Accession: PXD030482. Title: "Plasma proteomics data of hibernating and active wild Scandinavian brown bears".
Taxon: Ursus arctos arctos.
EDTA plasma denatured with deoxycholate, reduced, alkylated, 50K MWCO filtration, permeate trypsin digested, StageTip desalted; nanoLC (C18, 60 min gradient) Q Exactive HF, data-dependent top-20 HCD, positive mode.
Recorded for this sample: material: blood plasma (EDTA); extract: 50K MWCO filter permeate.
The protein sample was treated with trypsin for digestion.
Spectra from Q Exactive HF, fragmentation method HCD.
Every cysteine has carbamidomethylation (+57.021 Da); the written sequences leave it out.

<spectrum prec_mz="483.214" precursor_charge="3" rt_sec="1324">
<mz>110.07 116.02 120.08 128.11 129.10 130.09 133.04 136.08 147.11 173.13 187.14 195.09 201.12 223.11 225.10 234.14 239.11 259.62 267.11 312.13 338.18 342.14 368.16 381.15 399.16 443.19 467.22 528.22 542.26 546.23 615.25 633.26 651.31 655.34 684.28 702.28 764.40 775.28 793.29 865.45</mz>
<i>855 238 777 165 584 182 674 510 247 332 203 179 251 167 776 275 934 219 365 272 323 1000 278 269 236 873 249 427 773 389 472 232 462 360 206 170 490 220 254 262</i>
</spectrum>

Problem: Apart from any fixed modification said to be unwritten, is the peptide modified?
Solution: No modification to report.

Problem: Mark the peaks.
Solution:
342.14	y3
443.19	y4
542.26	y5
655.34	y6
225.10	b2
312.13	b3
399.16	b4
546.23	b5
633.26	b6
793.29	b7
381.15	b4-18
528.22	b5-18
615.25	b6-18
775.28	b7-18
173.13	int VT-28
201.12	int VT
239.11	int TH
267.11	int HE
338.18	int VTH
368.16	int THE
467.22	int VTHE
110.07	immonium H
120.08	immonium F
133.04	immonium C(cam)

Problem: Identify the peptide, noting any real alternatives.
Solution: SHSSFSCLVTHEG - 0.99

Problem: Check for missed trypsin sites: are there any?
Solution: None.